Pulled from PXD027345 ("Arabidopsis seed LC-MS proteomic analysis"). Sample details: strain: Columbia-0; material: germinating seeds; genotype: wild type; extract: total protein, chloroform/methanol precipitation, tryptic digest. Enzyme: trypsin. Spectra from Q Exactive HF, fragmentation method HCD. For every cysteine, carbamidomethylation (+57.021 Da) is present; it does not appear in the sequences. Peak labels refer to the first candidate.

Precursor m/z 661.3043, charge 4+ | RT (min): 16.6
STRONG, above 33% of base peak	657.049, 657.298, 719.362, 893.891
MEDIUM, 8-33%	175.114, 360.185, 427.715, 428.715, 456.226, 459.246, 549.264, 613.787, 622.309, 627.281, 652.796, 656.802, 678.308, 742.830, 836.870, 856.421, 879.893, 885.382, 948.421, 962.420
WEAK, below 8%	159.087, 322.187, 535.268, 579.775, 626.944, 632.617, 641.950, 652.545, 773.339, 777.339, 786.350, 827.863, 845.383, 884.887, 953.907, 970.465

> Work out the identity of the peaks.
{"y2 +FR": 322.187, "y3 +H": 459.246, "y4 +Y": 622.309, "y5 +P": 719.362, "y5 2+": 360.185, "y6 +H": 856.421, "y6 2+": 428.715, "y7 +N": 970.465, "y9 2+ +ST": 579.775, "y12 2+ +EEE": 773.339, "y21 3+": 777.339, "b9 2+": 427.715, "b10 2+ +G": 456.226, "b11 2+ +W": 549.264, "b12 2+ +E": 613.787, "b13 2+ +E": 678.308, "b14 2+ +E": 742.830, "b15 2+ +S": 786.350, "b16 2+ +T": 836.870, "b17 2+ +N": 893.891, "b18 2+ +H": 962.420, "b18 3+": 641.950, "b16-H2O 2+": 827.863, "b17-H2O 2+": 884.887, "b17-NH3 2+": 885.382, "b18-NH3 2+": 953.907, "precursor-H2O 4+": 656.802, "precursor-NH3 4+": 657.049, "precursor-NH3 4+ 13C": 657.298}

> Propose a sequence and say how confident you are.
#1 RRPGGGSGEGWEEESTNHPYHFR (firm)

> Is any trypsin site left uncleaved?
1, located after R1.